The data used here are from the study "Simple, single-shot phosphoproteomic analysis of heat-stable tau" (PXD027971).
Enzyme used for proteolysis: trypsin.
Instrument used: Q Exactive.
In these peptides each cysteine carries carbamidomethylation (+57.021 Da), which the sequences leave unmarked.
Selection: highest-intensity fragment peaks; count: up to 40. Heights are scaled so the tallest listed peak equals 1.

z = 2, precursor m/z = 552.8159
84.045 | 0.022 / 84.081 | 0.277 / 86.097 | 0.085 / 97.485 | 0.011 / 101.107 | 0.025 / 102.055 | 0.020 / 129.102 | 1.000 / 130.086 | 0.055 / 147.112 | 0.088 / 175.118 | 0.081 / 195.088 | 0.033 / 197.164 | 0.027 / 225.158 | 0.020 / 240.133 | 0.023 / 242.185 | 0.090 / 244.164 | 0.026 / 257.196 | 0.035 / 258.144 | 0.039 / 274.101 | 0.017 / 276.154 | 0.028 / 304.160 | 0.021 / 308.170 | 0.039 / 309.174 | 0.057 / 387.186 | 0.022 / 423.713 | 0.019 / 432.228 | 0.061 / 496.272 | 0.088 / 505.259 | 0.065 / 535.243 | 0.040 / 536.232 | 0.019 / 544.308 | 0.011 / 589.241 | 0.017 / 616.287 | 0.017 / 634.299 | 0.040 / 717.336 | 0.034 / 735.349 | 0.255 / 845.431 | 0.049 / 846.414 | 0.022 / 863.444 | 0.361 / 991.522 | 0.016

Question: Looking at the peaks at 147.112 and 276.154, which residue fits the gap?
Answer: It works out to 129.042, which fits glutamate (E) (residue mass 129.043).

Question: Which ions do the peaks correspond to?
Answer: {"147.11": "y1 +K", "276.15": "y2 +E", "505.26": "y4 +TQ", "634.30": "y5 +E", "735.35": "y6 +T", "863.44": "y7 +K", "432.23": "y7²⁺", "496.27": "y8²⁺ +K", "242.19": "b2 +LK", "129.10": "y1-H2O", "130.09": "y1-NH3", "258.14": "y2-H2O", "387.19": "y3-NH3", "616.29": "y5-H2O", "717.34": "y6-H2O", "845.43": "y7-H2O", "846.41": "y7-NH3", "423.71": "y7-NH3²⁺", "225.16": "b2-NH3", "257.20": "internal KK", "84.05": "imm. E-H2O", "84.08": "imm. K-NH3", "86.10": "imm. L/I", "101.11": "imm. K", "102.06": "imm. E"}

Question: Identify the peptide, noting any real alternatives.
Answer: LKKTETQEK 0.99

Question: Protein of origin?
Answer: Thymosin beta-10 (Tmsb10, P63312, Rattus norvegicus), residues 18 to 26 (not unique: other genes encoding it, 7).

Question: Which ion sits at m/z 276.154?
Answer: The peak at m/z 276.154 belongs to y2, i.e. the last 2 residues (EK), charge 1+.

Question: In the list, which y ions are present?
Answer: y1, y2, y4, y5, y6, y7 and y8.

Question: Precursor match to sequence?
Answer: Theoretical m/z = 552.8166, thus error = -1.3 ppm.